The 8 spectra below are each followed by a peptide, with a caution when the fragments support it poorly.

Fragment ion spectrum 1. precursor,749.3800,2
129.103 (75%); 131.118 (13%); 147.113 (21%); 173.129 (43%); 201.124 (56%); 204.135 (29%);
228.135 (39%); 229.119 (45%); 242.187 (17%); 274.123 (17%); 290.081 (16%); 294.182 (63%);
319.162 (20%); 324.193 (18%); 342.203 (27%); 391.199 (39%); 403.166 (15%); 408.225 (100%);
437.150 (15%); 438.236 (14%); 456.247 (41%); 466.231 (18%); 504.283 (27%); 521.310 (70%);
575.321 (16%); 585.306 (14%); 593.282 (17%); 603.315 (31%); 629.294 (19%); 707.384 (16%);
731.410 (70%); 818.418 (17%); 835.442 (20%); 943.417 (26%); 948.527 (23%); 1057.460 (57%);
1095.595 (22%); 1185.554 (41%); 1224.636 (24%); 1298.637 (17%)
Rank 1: no reliable match

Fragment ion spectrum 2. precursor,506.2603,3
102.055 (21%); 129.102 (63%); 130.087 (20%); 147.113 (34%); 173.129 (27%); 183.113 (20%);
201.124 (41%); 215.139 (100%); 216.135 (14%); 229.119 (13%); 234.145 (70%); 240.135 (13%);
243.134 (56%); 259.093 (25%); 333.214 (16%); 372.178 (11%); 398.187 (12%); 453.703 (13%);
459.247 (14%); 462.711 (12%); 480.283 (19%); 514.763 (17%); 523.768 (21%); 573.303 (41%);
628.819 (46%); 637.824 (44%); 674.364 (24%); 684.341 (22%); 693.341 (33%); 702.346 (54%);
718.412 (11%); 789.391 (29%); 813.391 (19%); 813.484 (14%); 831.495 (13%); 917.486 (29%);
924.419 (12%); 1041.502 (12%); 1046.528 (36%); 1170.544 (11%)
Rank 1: not identified

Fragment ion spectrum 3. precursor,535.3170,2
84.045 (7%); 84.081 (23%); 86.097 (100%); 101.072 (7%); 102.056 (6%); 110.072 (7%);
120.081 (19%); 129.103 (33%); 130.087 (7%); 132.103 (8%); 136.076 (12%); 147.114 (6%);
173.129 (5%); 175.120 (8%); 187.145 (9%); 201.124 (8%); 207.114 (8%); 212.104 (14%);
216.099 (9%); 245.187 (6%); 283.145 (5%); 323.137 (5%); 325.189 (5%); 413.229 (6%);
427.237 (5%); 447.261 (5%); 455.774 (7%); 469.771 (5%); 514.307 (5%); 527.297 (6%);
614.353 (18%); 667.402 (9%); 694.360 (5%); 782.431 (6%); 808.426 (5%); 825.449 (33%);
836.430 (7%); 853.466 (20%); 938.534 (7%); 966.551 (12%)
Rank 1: not identified

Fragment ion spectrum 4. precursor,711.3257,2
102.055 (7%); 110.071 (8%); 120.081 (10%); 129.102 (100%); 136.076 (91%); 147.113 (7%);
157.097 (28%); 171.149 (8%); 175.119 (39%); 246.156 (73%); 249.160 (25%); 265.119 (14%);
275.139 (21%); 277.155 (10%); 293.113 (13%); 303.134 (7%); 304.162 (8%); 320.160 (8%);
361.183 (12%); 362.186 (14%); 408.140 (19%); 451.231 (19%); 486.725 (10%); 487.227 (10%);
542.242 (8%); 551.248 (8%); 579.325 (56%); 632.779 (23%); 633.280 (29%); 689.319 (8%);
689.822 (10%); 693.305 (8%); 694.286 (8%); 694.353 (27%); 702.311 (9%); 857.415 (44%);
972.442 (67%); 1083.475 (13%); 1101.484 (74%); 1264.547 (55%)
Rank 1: [+42.0106]-IYEDYDKFER with an M+2 precursor
How sure: 99%
Next best: none in contention
Peaks accounted for:
102.055 imm. E
120.081 imm. F
136.076 imm. Y
175.119 y1
265.119 internal YE-CO
293.113 internal YE
304.162 y2
408.140 internal YED
451.231 y3
486.725 y7²⁺
487.227 y7²⁺ isotope
542.242 y8-H2O²⁺
551.248 y8²⁺
579.325 y4
632.779 y9²⁺
633.280 y9²⁺ isotope
694.353 y5
857.415 y6
972.442 y7
1083.475 y8-H2O
1101.484 y8
1264.547 y9

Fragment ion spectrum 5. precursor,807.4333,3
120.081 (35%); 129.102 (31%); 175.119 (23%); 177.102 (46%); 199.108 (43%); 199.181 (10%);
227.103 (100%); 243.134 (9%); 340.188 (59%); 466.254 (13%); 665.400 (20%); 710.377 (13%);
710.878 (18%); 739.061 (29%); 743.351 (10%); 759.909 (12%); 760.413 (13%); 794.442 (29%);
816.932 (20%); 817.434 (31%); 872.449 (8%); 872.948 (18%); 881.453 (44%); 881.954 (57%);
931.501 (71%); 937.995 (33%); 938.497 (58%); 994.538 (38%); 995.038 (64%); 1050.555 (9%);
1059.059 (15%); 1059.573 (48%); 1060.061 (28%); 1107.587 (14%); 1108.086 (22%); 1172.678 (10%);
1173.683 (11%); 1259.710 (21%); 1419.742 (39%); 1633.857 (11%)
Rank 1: GFPELIENVC[+57.0215]SLKHEYTLIR with an M+2 precursor
How sure: 90%
Next best: none in contention
Peaks accounted for:
120.081 imm. F
175.119 y1
177.102 a2
199.108 internal PE-CO
227.103 internal PE
243.134 internal EL
340.188 internal PEL
466.254 y7²⁺
665.400 y5
710.377 y11²⁺
710.878 y11²⁺ isotope
759.909 y12²⁺
760.413 y12²⁺ isotope
794.442 y6
816.932 y13²⁺
817.434 y13²⁺ isotope
872.449 y14-H2O²⁺
872.948 y14-H2O²⁺ isotope
881.453 y14²⁺
881.954 y14²⁺ isotope
931.501 y7
937.995 y15²⁺
938.497 y15²⁺ isotope
994.538 y16²⁺
995.038 y16²⁺ isotope
1059.059 y17²⁺
1059.573 y17²⁺ isotope
1060.061 y17²⁺ 2nd isotope
1107.587 y18²⁺
1108.086 y18²⁺ isotope
1172.678 y9
1173.683 y9 isotope
1259.710 y10
1419.742 y11

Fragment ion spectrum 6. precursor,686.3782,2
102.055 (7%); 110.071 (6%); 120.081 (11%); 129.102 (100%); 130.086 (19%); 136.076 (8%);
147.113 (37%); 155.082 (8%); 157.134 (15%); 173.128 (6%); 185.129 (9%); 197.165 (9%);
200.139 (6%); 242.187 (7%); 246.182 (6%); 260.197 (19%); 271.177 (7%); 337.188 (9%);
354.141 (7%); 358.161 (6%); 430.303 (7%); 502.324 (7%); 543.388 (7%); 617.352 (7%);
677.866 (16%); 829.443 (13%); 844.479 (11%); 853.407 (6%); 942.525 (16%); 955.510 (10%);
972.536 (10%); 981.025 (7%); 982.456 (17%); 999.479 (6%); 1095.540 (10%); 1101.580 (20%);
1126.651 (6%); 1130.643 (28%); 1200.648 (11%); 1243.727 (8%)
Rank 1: not identified

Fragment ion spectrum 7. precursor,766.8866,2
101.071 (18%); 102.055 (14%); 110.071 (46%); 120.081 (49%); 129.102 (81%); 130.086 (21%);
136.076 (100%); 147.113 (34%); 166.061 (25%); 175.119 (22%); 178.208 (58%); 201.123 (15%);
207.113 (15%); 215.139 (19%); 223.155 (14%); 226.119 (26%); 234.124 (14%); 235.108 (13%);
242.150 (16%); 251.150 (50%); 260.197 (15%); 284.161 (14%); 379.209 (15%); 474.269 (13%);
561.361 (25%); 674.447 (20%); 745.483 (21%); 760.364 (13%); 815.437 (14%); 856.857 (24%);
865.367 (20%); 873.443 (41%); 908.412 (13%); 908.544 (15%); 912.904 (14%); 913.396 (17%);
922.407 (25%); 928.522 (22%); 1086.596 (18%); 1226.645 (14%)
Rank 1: unassigned

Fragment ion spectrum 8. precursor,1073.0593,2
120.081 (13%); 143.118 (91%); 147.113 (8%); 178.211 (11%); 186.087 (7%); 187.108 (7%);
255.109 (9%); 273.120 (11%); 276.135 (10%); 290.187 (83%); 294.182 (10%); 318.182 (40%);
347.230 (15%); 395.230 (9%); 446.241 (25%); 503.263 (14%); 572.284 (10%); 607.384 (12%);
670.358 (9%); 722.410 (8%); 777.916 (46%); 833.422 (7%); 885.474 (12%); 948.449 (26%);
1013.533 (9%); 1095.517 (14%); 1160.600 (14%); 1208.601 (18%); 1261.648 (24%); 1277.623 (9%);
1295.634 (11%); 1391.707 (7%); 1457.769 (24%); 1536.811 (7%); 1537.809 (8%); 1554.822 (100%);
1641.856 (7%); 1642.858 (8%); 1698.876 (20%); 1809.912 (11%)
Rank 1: no reliable match

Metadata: This one is from Borreliella burgdorferi.